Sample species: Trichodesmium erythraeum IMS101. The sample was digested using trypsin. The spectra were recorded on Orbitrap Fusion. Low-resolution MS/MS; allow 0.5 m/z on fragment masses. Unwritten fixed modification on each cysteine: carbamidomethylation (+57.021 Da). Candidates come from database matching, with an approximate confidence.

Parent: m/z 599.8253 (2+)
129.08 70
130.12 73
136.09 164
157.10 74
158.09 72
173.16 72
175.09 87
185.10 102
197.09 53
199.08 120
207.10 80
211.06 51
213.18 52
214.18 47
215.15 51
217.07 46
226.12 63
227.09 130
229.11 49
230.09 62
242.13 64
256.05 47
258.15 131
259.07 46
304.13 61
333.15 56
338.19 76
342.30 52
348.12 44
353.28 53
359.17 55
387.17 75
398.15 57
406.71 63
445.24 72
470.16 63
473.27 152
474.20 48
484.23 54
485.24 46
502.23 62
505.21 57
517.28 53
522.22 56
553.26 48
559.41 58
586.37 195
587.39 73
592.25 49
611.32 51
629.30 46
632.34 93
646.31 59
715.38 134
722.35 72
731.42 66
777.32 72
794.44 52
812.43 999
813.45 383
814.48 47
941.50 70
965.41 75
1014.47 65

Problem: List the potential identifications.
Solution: SGLEPELGGALR
Match probability: 99%

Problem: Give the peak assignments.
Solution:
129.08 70 n/a
130.12 73 n/a
136.09 164 n/a
157.10 74 y1-H2O
158.09 72 n/a
173.16 72 n/a
175.09 87 y1
185.10 102 n/a
197.09 53 n/a
199.08 120 n/a
207.10 80 n/a
211.06 51 n/a
213.18 52 n/a
214.18 47 n/a
215.15 51 n/a
217.07 46 n/a
226.12 63 n/a
227.09 130 n/a
229.11 49 n/a
230.09 62 a3
242.13 64 n/a
256.05 47 n/a
258.15 131 b3
259.07 46 n/a
304.13 61 n/a
333.15 56 n/a
338.19 76 n/a
342.30 52 n/a
348.12 44 n/a
353.28 53 n/a
359.17 55 n/a
387.17 75 b4
398.15 57 n/a
406.71 63 y8^2
445.24 72 n/a
470.16 63 n/a
473.27 152 y5
474.20 48 y5 M+1
484.23 54 b5
485.24 46 n/a
502.23 62 n/a
505.21 57 n/a
517.28 53 n/a
522.22 56 n/a
553.26 48 n/a
559.41 58 n/a
586.37 195 y6
587.39 73 y6 M+1
592.25 49 n/a
611.32 51 n/a
629.30 46 n/a
632.34 93 n/a
646.31 59 n/a
715.38 134 y7
722.35 72 n/a
731.42 66 n/a
777.32 72 n/a
794.44 52 y8-H2O
812.43 999 y8
813.45 383 y8 M+1
814.48 47 n/a
941.50 70 y9
965.41 75 n/a
1014.47 65 n/a

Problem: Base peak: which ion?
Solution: m/z 812.43 = y8; the last 8 residues (PELGGALR), charge 1+.